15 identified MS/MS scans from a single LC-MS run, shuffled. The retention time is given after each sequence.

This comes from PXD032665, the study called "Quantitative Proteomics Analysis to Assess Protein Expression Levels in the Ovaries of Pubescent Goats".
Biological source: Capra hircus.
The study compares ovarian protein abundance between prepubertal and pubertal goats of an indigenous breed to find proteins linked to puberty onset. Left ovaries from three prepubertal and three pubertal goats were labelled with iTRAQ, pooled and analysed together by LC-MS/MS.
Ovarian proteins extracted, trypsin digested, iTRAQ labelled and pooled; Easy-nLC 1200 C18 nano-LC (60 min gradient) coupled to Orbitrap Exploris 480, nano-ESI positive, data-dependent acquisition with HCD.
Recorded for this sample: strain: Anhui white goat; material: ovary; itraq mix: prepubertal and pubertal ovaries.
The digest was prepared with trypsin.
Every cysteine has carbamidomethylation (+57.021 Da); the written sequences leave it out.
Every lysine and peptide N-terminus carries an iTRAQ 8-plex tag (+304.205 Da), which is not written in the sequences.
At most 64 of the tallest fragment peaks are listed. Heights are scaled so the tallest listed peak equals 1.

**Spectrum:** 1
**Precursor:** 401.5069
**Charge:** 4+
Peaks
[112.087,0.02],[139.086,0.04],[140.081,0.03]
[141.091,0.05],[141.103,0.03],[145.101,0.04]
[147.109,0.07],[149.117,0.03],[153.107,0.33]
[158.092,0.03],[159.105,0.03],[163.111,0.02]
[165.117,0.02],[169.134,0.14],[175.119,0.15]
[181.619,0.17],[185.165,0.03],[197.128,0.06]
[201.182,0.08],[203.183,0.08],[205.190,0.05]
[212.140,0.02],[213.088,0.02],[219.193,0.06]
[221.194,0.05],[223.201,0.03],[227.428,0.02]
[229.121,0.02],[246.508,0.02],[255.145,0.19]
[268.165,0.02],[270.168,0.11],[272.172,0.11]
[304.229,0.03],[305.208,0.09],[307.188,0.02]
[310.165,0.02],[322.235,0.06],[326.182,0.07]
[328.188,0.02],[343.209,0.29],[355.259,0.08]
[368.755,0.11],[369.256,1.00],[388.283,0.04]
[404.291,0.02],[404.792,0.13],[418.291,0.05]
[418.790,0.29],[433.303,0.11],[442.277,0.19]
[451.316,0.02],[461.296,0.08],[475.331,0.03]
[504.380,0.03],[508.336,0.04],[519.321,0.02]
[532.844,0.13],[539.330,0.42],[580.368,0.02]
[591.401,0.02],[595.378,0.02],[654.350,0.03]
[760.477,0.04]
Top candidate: KVIDPVAPR
Confidence: secure, 99%
Annotated peaks:
b1²⁺	369.256
y5	539.330
b2²⁺	418.790
y3	343.209
y2-NH3	255.145
y4	442.277
y1	175.119
internal-PV-CO	169.134
b4²⁺	532.844
y5²⁺	270.168
y2	272.172
y3-NH3	326.182
internal-PV	197.128
b3²⁺	475.331
y6	654.350
y1-NH3	158.092
internal-PVA	268.165
immonium R-NH3	112.087
internal-VID	328.188
internal-DP	213.088
RT: 31.3 min

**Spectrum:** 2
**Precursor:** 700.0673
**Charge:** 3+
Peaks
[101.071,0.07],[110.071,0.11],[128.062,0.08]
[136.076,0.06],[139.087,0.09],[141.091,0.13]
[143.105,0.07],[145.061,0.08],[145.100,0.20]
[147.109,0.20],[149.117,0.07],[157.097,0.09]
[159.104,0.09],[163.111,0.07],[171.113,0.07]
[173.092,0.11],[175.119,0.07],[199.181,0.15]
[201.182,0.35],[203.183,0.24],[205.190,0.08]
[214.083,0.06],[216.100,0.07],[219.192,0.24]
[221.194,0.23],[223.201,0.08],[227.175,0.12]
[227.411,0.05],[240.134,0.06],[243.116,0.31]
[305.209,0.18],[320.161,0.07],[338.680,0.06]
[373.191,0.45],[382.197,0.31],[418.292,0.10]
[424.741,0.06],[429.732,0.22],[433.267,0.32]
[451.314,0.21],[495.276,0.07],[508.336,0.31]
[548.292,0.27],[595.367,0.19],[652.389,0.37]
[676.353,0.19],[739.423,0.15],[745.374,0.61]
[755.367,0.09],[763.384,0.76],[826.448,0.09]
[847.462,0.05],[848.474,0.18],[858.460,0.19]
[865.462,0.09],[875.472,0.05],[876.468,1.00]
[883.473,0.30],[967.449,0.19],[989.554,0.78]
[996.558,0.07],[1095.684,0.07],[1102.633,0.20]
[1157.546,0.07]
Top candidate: QDQSIILLGSSGSGK
Confidence: secure, 99%
Annotated peaks:
b5	876.468
b6	989.554
b4	763.384
b4-H2O	745.374
y4	652.389
b1	433.267
y2	508.336
y7	883.473
b2	548.292
y1	451.314
b7	1102.633
b5-H2O	858.460
y3	595.367
b3	676.353
a5	848.474
intact tag	305.209
internal-II-CO	199.181
y5	739.423
internal-II	227.175
y6	826.448
y7-H2O	865.462
internal-GS	145.061
y8	996.558
immonium Q	101.071
internal-LG	171.113
RT: 41.5 min

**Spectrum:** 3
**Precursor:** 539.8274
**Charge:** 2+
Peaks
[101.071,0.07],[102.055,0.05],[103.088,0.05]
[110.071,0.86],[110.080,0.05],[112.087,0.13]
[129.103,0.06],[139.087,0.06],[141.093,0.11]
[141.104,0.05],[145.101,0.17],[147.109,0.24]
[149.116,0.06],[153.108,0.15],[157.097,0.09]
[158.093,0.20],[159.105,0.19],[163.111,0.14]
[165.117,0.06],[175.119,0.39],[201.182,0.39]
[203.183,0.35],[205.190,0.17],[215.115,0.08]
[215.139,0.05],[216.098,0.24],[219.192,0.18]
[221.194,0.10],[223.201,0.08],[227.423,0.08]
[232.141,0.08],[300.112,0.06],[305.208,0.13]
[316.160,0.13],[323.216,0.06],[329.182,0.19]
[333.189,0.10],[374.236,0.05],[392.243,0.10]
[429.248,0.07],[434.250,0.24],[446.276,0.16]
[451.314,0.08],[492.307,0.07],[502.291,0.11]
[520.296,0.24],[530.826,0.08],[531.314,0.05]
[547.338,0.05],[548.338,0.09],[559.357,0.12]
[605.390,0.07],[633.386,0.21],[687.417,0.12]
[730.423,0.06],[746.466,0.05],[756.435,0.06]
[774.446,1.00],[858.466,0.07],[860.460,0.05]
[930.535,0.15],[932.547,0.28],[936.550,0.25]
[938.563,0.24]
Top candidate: SQLLTGR
Confidence: secure, 99%
Annotated peaks:
y1	175.119
b2	520.296
b3	633.386
y1-NH3	158.093
y4	446.276
y3-NH3	316.160
immonium R-NH3	112.087
y6	687.417
y5	559.357
b2-H2O	502.291
b1	392.243
y3	333.189
y2	232.141
y2-NH3	215.115
precursor-H2O²⁺	530.826
immonium Q	101.071
a2	492.307
a3	605.390
y4-NH3	429.248
precursor-NH3²⁺	531.314
b4	746.466
RT: 32.2 min

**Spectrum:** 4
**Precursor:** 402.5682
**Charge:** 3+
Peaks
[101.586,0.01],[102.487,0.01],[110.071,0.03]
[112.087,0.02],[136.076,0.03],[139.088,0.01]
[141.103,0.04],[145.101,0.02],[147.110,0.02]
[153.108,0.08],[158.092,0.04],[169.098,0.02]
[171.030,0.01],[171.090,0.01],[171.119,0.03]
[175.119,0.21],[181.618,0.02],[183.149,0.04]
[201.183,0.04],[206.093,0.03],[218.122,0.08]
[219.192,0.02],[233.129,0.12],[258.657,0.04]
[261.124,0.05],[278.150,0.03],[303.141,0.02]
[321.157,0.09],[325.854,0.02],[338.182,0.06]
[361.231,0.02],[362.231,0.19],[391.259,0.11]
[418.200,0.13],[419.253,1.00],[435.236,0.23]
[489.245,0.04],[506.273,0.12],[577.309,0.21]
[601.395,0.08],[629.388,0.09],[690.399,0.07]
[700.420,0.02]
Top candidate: GGPLAAPYR
Confidence: secure, 99%
Annotated peaks:
b2	419.253
y3	435.236
y1	175.119
y5	577.309
b1	362.231
y4	506.273
internal-PY-CO	233.129
a2	391.259
y2-NH3	321.157
b4	629.388
y3²⁺	218.122
a4	601.395
y6	690.399
y2	338.182
internal-PY	261.124
y1-NH3	158.092
y4-NH3	489.245
internal-AP-CO	141.103
immonium Y	136.076
internal-AP	169.098
b5	700.420
immonium R-NH3	112.087
RT: 31.3 min

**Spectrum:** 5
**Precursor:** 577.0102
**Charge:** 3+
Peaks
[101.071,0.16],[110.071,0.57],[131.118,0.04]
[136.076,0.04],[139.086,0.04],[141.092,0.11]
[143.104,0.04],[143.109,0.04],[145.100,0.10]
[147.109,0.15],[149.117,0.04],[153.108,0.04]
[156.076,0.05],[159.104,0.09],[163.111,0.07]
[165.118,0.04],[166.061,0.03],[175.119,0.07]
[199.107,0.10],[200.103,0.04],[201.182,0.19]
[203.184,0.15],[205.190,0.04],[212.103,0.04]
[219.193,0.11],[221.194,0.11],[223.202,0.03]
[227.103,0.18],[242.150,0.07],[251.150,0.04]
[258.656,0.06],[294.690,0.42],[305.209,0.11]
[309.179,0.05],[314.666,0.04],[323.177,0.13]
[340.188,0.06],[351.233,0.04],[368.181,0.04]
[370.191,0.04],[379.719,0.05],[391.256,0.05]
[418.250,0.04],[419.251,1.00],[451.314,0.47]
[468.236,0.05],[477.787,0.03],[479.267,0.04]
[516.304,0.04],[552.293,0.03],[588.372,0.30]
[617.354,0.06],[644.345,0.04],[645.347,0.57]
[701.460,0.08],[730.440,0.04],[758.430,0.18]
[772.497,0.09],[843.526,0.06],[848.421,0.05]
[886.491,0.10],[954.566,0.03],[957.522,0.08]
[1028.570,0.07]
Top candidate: NPEIQAALHK
Confidence: secure, 99%
Annotated peaks:
b1	419.251
b3	645.347
immonium H	110.071
y1	451.314
y2²⁺	294.690
y2	588.372
internal-PE	227.103
b4	758.430
immonium Q	101.071
intact tag	305.209
b5	886.491
internal-PE-CO	199.107
y4	772.497
b6	957.522
y3	701.460
b7	1028.570
internal-IQ	242.150
y5	843.526
a3	617.354
a1	391.256
internal-QA	200.103
b2	516.304
internal-LH	251.150
y3²⁺	351.233
y6-NH3²⁺	477.787
y6-NH3	954.566
RT: 33.5 min

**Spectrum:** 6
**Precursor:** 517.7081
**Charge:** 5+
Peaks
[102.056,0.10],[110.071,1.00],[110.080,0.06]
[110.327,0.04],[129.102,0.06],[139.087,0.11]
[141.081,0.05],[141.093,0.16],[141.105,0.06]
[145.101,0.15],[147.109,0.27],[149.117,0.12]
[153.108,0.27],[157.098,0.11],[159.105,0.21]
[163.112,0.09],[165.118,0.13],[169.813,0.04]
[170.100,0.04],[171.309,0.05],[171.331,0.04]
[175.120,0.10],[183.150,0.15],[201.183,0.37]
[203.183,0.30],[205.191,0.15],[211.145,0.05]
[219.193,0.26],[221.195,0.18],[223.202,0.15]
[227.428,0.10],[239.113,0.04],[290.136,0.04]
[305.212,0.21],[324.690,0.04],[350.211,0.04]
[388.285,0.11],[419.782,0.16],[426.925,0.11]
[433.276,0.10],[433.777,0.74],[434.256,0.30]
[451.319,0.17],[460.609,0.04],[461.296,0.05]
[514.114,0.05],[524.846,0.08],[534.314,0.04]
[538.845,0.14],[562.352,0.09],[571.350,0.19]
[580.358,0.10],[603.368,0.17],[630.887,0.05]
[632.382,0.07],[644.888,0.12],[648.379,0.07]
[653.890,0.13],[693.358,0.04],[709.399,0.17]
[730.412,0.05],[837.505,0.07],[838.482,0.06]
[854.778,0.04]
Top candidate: EKPIETHKEEK
Confidence: secure, 99%
Annotated peaks:
immonium H	110.071
b2²⁺	433.777
b1	434.256
intact tag	305.212
y4²⁺	571.350
y1	451.319
y3	709.399
b5²⁺	603.368
internal-PI-CO	183.150
b4²⁺	538.845
b6²⁺	653.890
b6-H2O²⁺	644.888
y5³⁺	426.925
y2	580.358
immonium E	102.056
y2-H2O	562.352
y5-H2O²⁺	630.887
precursor-H2O⁵⁺	514.114
internal-PI	211.145
y6³⁺	460.609
internal-TH	239.113
RT: 22.9 min

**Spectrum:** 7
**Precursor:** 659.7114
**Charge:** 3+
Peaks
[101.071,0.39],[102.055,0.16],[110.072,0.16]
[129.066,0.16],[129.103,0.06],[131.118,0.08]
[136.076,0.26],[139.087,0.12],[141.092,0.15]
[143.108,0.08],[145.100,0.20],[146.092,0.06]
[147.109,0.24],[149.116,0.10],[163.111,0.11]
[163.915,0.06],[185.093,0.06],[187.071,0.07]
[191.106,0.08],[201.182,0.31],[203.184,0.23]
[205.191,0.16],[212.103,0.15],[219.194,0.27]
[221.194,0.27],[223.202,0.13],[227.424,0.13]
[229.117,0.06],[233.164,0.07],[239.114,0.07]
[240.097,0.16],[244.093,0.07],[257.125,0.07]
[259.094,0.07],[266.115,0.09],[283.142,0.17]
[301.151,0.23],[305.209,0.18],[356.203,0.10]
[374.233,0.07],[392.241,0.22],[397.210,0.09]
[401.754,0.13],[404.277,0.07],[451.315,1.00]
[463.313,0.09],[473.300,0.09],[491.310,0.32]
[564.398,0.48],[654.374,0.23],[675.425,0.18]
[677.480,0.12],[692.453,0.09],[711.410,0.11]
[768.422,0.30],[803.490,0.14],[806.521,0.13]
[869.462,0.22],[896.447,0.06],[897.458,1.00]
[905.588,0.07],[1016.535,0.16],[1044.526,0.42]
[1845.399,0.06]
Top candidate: SVYGGEFIQQLK
Confidence: secure, 99%
Annotated peaks:
y1	451.315
b6	897.458
y2	564.398
b7	1044.526
immonium Q	101.071
b2	491.310
b5	768.422
immonium Y	136.076
b3	654.374
b1	392.241
a6	869.462
intact tag	305.209
y3-NH3	675.425
immonium E	102.055
a7	1016.535
y4-NH3	803.490
a2	463.313
b2-H2O	473.300
y3	692.453
internal-GGE	244.093
internal-QQ	257.125
internal-GE	187.071
RT: 46.8 min

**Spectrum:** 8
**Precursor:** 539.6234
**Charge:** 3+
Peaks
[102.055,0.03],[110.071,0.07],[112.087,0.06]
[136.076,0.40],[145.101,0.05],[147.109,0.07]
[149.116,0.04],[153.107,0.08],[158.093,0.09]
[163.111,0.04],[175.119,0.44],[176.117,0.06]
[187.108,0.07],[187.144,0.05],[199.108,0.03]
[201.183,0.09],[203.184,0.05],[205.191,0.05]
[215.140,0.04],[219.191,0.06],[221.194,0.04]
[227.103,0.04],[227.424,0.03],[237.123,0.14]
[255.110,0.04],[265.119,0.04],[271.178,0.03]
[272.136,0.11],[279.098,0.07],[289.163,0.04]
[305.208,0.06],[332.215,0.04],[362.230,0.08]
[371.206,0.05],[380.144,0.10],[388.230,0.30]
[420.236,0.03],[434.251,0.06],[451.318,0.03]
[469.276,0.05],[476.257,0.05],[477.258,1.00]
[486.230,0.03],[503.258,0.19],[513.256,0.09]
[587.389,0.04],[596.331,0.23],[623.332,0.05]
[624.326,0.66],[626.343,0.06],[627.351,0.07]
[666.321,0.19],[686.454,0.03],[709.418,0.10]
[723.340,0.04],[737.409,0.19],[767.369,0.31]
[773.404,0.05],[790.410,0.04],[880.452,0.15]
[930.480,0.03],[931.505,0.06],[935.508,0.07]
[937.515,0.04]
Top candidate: GDFIITYDVNR
Confidence: secure, 99%
Annotated peaks:
b2	477.258
b3	624.326
y1	175.119
immonium Y	136.076
y6	767.369
y3	388.230
a3	596.331
y4	503.258
b4	737.409
y5	666.321
y7	880.452
internal-TY-CO	237.123
y2-NH3	272.136
a4	709.418
internal-TYD	380.144
y1-NH3	158.093
internal-YD	279.098
immonium R-NH3	112.087
y3-NH3	371.206
internal-IT-CO	187.144
internal-TY	265.119
internal-IT	215.140
y2	289.163
y4-NH3	486.230
RT: 45.2 min

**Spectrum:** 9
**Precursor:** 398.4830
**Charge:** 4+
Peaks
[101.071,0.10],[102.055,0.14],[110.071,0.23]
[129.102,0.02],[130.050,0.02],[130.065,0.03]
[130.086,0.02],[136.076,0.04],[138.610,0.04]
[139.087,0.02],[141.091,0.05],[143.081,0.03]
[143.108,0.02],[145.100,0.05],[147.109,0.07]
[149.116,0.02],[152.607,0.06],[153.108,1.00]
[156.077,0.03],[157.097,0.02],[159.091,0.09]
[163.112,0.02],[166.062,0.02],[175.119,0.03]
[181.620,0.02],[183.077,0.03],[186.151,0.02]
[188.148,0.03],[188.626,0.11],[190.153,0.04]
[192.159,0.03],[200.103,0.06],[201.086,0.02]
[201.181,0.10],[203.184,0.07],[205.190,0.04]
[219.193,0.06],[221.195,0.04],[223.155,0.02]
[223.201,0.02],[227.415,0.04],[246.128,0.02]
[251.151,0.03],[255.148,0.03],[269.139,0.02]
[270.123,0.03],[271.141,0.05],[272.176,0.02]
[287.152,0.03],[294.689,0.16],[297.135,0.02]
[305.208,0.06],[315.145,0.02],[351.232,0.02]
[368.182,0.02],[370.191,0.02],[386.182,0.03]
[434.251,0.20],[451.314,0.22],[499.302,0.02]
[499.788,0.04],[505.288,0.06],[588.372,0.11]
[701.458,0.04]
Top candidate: EAAQWLHK
Confidence: probable, 95%
Annotated peaks:
immonium H	110.071
y1	451.314
b1	434.251
y2²⁺	294.689
immonium E	102.055
y2	588.372
immonium Q	101.071
immonium W	159.091
intact tag	305.208
b2	505.288
y5-NH3²⁺	499.788
y3	701.458
internal-AQW	386.182
y3²⁺	351.232
RT: 35.8 min

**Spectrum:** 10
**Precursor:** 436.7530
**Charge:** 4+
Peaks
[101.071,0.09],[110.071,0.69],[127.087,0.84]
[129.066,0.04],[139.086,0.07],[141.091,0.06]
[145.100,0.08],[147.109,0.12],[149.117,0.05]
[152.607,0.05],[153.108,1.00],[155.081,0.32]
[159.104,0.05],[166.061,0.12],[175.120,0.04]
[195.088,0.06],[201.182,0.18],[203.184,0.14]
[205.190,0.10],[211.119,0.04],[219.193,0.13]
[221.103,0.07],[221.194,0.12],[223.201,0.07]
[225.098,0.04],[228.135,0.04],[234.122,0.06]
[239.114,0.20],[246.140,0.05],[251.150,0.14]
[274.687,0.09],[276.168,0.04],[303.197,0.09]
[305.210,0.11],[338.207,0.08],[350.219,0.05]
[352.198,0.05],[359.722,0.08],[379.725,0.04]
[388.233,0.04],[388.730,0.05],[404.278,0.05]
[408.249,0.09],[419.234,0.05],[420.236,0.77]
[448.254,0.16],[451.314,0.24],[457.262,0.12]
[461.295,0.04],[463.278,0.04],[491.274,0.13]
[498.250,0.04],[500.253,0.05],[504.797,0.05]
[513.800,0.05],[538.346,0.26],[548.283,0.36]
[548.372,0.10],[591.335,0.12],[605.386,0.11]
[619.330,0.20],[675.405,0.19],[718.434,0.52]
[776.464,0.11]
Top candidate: DAGAVIHTHSK
Confidence: secure, 99%
Annotated peaks:
b1	420.236
immonium H	110.071
y2	538.346
y1	451.314
b4	619.330
y3	675.405
y5-H2O²⁺	448.254
b2	491.274
y5²⁺	457.262
a4	591.335
intact tag	305.210
y3²⁺	338.207
internal-IHT	352.198
y6²⁺	513.800
y4²⁺	388.730
y6-H2O²⁺	504.797
internal-VIH	350.219
internal-GAV	228.135
a2	463.278
y4-H2O²⁺	379.725
RT: 23.6 min

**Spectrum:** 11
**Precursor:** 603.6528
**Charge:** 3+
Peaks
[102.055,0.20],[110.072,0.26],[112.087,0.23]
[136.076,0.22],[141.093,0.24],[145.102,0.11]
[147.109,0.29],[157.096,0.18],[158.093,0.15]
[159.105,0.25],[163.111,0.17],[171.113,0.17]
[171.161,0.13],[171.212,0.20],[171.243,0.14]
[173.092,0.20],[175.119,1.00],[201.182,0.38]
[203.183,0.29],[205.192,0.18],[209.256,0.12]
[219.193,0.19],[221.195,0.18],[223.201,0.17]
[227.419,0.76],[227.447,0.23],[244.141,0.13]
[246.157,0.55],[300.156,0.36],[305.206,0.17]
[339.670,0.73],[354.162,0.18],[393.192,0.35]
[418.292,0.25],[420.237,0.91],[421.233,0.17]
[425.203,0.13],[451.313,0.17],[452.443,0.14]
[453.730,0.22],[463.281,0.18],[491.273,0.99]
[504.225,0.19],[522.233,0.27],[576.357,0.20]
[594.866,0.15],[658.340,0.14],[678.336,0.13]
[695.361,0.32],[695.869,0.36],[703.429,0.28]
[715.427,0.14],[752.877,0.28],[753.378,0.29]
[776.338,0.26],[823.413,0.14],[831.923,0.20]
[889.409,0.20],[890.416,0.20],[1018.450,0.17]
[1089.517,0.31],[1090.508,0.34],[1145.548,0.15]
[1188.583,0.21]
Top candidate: DAIVAELDREMSR
Confidence: secure, 99%
Annotated peaks:
y1	175.119
b2	491.273
b1	420.237
y5²⁺	339.670
internal-VAE	300.156
y12²⁺ iso1	695.869
y3	393.192
y12²⁺	695.361
b4	703.429
y4	522.233
y6-NH3	776.338
immonium R-NH3	112.087
y7²⁺	453.730
y10-NH3	1188.583
y7-NH3 iso1	890.416
immonium E	102.055
y7-NH3	889.409
a3	576.357
y4-H2O	504.225
a2	463.281
y8-NH3	1018.450
internal-VA	171.113
y1-NH3	158.093
y5	678.336
y2-H2O	244.141
RT: 48.5 min

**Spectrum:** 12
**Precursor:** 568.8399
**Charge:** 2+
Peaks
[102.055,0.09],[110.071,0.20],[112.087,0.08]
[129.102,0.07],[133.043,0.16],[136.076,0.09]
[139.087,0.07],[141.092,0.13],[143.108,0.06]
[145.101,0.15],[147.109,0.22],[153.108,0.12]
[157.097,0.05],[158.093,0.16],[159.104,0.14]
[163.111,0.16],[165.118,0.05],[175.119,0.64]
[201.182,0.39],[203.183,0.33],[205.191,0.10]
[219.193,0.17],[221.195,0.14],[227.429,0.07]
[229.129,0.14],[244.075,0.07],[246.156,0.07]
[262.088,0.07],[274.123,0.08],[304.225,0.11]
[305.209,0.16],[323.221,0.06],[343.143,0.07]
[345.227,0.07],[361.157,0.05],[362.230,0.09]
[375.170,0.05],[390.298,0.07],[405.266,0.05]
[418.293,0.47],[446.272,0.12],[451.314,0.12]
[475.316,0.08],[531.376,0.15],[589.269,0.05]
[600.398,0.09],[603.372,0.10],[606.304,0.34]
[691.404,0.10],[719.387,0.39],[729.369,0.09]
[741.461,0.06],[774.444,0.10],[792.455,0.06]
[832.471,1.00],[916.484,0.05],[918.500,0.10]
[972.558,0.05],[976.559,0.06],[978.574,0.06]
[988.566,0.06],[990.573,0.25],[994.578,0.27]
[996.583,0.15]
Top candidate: LLCTVAR
Confidence: secure, 99%
Annotated peaks:
y1	175.119
b1	418.293
y6	719.387
y5	606.304
immonium C(cam)	133.043
y1-NH3	158.093
b2	531.376
y2-NH3	229.129
y4	446.272
b3	691.404
b4-H2O	774.444
immonium R-NH3	112.087
y2	246.156
internal-CTV-H2O	343.143
y3	345.227
a1	390.298
b4	792.455
internal-LCT	375.170
y5-NH3	589.269
internal-CTV	361.157
RT: 40.1 min

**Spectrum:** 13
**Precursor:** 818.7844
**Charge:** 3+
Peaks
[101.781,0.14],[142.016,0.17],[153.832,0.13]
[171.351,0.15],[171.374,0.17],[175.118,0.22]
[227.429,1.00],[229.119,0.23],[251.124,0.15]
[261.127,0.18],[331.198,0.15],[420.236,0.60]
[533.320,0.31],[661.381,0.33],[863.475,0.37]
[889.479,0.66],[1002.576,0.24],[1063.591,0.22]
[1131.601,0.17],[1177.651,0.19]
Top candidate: DIQLDLEM[+15.9949]ITVNTVINFR
Confidence: probable, 90%
Annotated peaks:
b5	889.479
b1	420.236
y7	863.475
b3	661.381
b2	533.320
b6	1002.576
internal-LD	229.119
y9	1063.591
y1	175.118
internal-M[+15.9949]I	261.127
b7	1131.601
RT: 59.6 min

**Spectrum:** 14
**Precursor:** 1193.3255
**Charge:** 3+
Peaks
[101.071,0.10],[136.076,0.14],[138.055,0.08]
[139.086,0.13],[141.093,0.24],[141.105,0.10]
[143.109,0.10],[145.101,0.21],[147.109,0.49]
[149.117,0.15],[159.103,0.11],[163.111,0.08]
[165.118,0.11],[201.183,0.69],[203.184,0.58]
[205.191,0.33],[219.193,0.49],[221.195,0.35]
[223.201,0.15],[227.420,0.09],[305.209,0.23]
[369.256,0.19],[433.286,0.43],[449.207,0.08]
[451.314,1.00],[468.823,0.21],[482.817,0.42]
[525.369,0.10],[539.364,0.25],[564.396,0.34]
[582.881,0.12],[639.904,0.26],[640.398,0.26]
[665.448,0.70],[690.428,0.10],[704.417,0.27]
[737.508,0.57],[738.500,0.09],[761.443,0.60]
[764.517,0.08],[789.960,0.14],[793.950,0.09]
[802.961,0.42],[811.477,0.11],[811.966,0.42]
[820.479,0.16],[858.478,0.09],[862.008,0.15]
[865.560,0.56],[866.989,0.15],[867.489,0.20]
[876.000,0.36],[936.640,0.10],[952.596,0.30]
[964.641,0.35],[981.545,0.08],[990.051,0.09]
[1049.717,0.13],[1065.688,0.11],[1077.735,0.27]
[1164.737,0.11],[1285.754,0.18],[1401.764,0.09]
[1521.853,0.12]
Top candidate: KQVLSNENTQLNSNNGYLSTVTIK
Confidence: secure, 99%
Annotated peaks:
y1	451.314
y3	665.448
b8²⁺	761.443
b1	737.508
b2	865.560
b2²⁺	433.286
b9²⁺	811.966
b9-H2O²⁺	802.961
b3²⁺	482.817
b10²⁺	876.000
b3	964.641
y2	564.396
y6	952.596
b4	1077.735
b7²⁺	704.417
b6²⁺	639.904
b4²⁺	539.364
intact tag	305.209
b10-NH3²⁺	867.489
b1²⁺	369.256
y9	1285.754
b10-H2O²⁺	866.989
immonium Y	136.076
a4	1049.717
b5²⁺	582.881
y7	1065.688
b5	1164.737
a3	936.640
immonium Q	101.071
y4	764.517
RT: 42.9 min

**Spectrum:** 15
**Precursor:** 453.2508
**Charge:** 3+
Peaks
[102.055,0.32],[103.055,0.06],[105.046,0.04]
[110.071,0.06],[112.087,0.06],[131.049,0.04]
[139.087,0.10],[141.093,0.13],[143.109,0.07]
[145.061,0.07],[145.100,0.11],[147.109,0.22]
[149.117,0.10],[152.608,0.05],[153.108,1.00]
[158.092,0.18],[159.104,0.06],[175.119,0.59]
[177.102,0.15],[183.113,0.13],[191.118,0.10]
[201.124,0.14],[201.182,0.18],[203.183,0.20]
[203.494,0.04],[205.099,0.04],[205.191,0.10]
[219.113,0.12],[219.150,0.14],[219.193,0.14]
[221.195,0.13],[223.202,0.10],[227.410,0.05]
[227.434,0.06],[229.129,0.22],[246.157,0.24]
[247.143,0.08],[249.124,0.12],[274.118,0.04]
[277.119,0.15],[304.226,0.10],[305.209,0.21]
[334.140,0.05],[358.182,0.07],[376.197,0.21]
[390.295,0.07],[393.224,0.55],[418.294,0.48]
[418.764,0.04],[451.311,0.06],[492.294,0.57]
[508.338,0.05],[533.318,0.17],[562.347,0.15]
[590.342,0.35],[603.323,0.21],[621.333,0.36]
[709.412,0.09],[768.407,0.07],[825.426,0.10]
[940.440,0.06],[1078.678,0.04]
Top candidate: LDGFSVLM[+15.9949]R
Confidence: probable, 95%
Annotated peaks:
y1	175.119
b1	418.294
y5	621.333
b3	590.342
intact tag	305.209
y5-H2O	603.323
y6-NH3²⁺	376.197
y1-NH3	158.092
b2	533.318
a3	562.347
y7	825.426
a1	390.295
y6	768.407
y8	940.440
immonium R-NH3	112.087
RT: 50.0 min